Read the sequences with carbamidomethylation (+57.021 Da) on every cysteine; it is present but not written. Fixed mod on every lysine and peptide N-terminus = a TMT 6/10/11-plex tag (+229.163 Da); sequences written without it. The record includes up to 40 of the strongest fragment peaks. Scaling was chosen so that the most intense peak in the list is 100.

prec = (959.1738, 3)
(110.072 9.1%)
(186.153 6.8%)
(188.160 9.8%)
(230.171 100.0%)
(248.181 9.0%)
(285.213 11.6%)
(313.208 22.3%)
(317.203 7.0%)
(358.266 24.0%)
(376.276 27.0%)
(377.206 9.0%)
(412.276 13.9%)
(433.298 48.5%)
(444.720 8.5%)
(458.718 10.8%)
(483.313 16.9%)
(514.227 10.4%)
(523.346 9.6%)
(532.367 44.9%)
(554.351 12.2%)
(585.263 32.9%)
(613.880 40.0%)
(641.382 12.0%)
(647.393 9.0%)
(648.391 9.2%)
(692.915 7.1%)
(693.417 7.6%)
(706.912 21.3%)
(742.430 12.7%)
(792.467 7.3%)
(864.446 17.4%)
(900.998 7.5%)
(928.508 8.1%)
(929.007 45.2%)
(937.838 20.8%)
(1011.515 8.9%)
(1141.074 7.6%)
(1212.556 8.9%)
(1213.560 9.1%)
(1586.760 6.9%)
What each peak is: 376.276 y1 +K; 433.298 y2 +G; 532.367 y3 +V; 647.393 y4 +D; 864.446 y6 +GC; 1011.515 y7 +F; 377.206 b1 +M(+15.99); 358.266 y1-H2O; 1212.556 y8-NH3; 412.276 b2-CH4SO; 483.313 b3-CH4SO; 554.351 b4-CH4SO; 641.382 b5-CH4SO; 937.838 precursor-CH4SO(3+); 230.171 tag ion; 1213.560 y8-NH3 13C
Suggested sequence: M(+15.99)VAASIKDGEAVW(+31.99)FGCDVGK, 35%
Measured neutral mass: 2874.500 Da

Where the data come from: The sample under study is from Mus musculus. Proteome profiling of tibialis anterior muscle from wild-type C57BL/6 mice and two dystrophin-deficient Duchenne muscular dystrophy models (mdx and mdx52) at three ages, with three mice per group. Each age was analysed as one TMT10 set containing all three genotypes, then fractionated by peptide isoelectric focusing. The sample: strain: C57BL/6 background; material: tibialis anterior muscle; health: mixed: healthy and Duchenne muscular dystrophy models; time: 16 weeks of age; multiplexed genotypes: wild type, mdx, mdx52 (3 mice each); fraction: IEF fraction 54. The protease here was trypsin. Recorded with HCD fragmentation (instrument: Q Exactive).